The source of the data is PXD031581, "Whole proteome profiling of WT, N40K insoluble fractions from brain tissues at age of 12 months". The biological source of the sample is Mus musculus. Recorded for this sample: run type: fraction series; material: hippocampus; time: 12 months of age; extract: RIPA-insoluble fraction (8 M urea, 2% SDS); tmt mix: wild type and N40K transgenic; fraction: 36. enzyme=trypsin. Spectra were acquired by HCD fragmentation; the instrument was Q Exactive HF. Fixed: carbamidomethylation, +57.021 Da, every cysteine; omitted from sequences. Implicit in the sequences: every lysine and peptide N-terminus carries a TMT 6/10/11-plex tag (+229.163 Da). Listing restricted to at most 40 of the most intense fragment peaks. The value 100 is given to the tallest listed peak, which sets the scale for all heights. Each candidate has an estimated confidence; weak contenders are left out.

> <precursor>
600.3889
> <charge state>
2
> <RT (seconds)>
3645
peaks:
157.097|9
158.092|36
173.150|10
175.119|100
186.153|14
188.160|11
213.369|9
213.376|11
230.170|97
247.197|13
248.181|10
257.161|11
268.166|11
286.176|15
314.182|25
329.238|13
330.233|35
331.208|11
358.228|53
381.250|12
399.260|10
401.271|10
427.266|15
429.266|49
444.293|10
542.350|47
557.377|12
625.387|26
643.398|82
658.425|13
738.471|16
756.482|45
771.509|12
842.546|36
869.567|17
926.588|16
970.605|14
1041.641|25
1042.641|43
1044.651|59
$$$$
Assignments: 175.12 -> y_1, 331.21 -> y_3, 444.29 -> y_4, 557.38 -> y_5, 658.43 -> y_6, 771.51 -> y_7, 842.55 -> y_8, 358.23 -> b_1, 429.27 -> b_2, 542.35 -> b_3, 643.40 -> b_4, 756.48 -> b_5, 869.57 -> b_6, 926.59 -> b_7, 158.09 -> y_1-NH3, 257.16 -> y_2-NH3, 314.18 -> y_3-NH3, 427.27 -> y_4-NH3, 625.39 -> b_4-H2O, 738.47 -> b_5-H2O, 330.23 -> a_1, 401.27 -> a_2, 157.10 -> internal GV, 268.17 -> internal ALT-H2O, 286.18 -> internal ALT, 399.26 -> internal ALTL, 230.17 -> whole tag
Interpretation: QALTLLGVR
Estimated confidence: firm, 99%
Other possibilities: none close
Modifications: only the fixed ones
Elemental formula: C51[13C]4H99N14[15N]O14
Calculated monoisotopic mass: 1198.7600 Da
Mass error: +2.7 ppm
Intensity explained: 77%
Backbone bonds with an ion: 8 of 8
Protein match: Unconventional myosin-Vb (Myo5b, P21271)
Protein positions: 310-318
Species: Mus musculus
Precursor neutral mass: 1198.763 Da